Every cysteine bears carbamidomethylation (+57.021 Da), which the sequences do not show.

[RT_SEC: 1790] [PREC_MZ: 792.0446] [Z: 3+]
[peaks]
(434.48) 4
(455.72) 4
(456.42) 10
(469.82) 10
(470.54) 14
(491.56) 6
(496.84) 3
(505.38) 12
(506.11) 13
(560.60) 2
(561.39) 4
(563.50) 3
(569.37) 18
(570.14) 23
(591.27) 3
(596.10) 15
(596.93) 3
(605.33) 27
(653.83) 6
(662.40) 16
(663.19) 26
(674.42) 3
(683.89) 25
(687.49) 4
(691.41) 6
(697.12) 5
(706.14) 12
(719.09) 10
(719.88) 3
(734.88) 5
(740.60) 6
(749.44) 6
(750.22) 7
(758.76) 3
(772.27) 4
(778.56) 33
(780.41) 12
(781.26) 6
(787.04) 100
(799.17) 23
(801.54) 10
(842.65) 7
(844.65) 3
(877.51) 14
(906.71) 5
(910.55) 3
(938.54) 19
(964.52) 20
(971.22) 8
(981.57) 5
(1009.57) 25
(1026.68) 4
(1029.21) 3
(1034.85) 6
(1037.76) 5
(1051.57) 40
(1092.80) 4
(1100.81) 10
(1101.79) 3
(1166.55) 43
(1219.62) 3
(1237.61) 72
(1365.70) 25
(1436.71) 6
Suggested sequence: TAQTRENHAKADSSVSQEQMR (0.99)
PTMs: none; Chemical formula: C93H156N34O37S; Calculated mass: 2373.1091 Da; Mass error: +1.2 ppm; Bonds covered: 15 of 20; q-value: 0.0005; Protein's organism: Pogona vitticeps
What each peak is: 469.82 -> b8(2+) | 505.38 -> b9(2+) | 569.37 -> b10(2+) | 596.10 -> b11-H2O(2+) | 662.40 -> b12(2+) | 687.49 -> b6 | 691.41 -> y5 | 706.14 -> b13(2+) | 719.09 -> y13(2+) | 749.44 -> b14(2+) | 778.56 -> y6 | 799.17 -> b15(2+) | 801.54 -> b7 | 842.65 -> b16(2+) | 844.65 -> y15(2+) | 877.51 -> y7 | 906.71 -> b17(2+) | 910.55 -> a8 | 938.54 -> b8 | 964.52 -> y8 | 971.22 -> b18(2+) | 981.57 -> a9 | 1009.57 -> b9 | 1037.76 -> y18(2+) | 1051.57 -> y9 | 1100.81 -> b20(2+) | 1166.55 -> y10 | 1219.62 -> y11-H2O | 1237.61 -> y11 | 1365.70 -> y12 | 1436.71 -> y13

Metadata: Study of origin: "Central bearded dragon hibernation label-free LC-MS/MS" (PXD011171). Sampled organism(s): Pogona vitticeps. Protein cleavage by trypsin. Spectra were acquired on Orbitrap Fusion Lumos. Low-resolution MS/MS; allow 0.5 m/z on fragment masses.